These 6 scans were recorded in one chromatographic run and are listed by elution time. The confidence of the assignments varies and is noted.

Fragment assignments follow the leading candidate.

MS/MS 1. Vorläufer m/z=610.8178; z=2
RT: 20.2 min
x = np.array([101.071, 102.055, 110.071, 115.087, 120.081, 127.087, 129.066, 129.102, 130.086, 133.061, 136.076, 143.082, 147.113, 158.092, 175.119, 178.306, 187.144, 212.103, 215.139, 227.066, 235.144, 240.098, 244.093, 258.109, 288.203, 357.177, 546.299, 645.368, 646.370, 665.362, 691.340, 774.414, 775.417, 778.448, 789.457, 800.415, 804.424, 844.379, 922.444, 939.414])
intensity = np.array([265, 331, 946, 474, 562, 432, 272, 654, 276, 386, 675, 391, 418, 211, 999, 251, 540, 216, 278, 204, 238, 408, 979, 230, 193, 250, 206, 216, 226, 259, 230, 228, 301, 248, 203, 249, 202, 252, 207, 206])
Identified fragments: none made
Sequence: no confident match
Observed mass: 1219.621 Da

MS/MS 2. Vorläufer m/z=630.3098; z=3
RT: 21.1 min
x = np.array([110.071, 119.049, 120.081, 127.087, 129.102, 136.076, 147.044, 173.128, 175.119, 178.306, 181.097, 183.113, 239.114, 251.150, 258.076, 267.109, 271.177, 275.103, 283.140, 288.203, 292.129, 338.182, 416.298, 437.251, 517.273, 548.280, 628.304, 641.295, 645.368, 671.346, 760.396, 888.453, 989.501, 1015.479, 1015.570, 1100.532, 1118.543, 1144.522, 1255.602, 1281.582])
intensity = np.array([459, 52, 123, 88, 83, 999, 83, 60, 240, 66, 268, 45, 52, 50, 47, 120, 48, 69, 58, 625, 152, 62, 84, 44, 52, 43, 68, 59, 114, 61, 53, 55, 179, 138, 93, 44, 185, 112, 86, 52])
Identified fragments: none made
Sequence: none found
Observed mass: 1887.908 Da

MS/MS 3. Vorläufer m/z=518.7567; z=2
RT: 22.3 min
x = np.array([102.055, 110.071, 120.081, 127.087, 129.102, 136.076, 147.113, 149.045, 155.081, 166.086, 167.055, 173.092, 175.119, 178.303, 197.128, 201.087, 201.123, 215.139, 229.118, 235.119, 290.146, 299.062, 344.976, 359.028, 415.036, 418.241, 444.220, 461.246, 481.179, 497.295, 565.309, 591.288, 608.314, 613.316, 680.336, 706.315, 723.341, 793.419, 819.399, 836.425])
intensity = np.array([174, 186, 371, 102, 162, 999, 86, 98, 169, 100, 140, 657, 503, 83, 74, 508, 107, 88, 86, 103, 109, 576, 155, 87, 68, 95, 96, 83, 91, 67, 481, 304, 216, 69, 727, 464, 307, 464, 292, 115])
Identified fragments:
* 175.119 = y1+
* 290.146 = y2+
* 461.246 = y3+
* 608.314 = y4+
* 723.341 = y5+
* 836.425 = y6+
* 201.087 = b2+
* 444.220 = y3-NH3+
* 591.288 = y4-NH3+
* 706.315 = y5-NH3+
* 819.399 = y6-NH3+
* 173.092 = a2+
* 201.123 = internal-ID-CO
* 229.118 = internal-ID
* 102.055 = E immonium
* 120.081 = F immonium
Sequence: AEIDFK(carb)DR - probable, 90%
Mods: carbamylation on K6 | Observed mass: 1035.499 Da

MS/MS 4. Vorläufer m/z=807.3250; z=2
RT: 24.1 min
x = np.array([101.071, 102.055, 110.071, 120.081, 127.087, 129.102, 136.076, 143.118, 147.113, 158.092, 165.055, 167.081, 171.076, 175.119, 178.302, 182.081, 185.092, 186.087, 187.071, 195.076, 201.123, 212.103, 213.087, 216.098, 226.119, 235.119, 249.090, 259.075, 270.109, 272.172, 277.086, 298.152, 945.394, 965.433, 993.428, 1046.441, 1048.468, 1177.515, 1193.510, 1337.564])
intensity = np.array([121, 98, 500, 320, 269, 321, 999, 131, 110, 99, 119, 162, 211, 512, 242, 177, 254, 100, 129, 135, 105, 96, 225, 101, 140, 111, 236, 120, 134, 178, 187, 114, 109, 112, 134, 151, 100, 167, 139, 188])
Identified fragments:
* 182.081 = y1+
* 945.394 = y7+
* 1046.441 = y8+
* 1193.510 = y9+
* 1337.564 = y11+
* 277.086 = b2+
* 213.087 = b2-CH4SO+
* 259.075 = b2-H2O+
* 270.109 = b3-CH4SO+
* 249.090 = a2+
* 102.055 = E immonium
* 120.081 = F immonium
* 136.076 = Y immonium
Sequence: M(ox)EGSFTGREEEYY - probable, 90%
Mods: oxidation on M1 | Species: Scylla paramamosain | Observed mass: 1612.635 Da

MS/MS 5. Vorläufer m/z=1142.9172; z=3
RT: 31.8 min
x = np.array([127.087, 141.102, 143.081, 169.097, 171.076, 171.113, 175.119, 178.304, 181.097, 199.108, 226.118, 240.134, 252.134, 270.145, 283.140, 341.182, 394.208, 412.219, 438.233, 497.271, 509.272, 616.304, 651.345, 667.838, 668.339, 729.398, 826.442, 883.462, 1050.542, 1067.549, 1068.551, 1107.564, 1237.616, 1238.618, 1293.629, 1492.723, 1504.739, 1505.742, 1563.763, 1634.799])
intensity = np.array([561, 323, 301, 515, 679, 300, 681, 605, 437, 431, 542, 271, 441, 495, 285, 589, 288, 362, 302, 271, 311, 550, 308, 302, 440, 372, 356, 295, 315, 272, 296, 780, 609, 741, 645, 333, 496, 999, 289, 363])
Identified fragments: none made
Sequence: not identified
Observed mass: 3425.730 Da

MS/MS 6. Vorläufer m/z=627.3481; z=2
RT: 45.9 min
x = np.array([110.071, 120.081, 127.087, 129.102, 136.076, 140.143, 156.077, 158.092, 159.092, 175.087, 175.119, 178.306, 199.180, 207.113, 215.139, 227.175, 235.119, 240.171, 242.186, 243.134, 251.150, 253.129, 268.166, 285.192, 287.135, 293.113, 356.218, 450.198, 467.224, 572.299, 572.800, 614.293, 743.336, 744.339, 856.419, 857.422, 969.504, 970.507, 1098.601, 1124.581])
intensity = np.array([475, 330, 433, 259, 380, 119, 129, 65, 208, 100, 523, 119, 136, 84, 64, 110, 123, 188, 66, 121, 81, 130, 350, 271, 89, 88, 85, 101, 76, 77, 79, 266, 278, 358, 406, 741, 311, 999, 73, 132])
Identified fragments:
* 175.119 = y1+
* 467.224 = y3+
* 614.293 = y4+
* 743.336 = y5+
* 856.419 = y6+
* 969.504 = y7+
* 285.192 = b2+
* 158.092 = y1-NH3+
* 287.135 = y2-NH3+
* 450.198 = y3-NH3+
* 268.166 = b2-NH3+
* 356.218 = internal-IIE
* 120.081 = F immonium
* 136.076 = Y immonium
Sequence: LK(carb)IIEFYER - likely, 80%; alternatively (carb)-LKIIEFYER - unlikely, 10%
The site of the modification is ambiguous.
Species: Scylla paramamosain | Observed mass: 1252.682 Da

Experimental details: Species of origin: Scylla paramamosain. Label-free proteomics of mud crab gills to study responses to low (5 ppt) and high (33 ppt) salinity compared with 25 ppt control, after 6 hours and 10 days of exposure. Three individuals per group were sampled. Digestion protease: trypsin. Instrument = Orbitrap Fusion Lumos; fragmentation = HCD.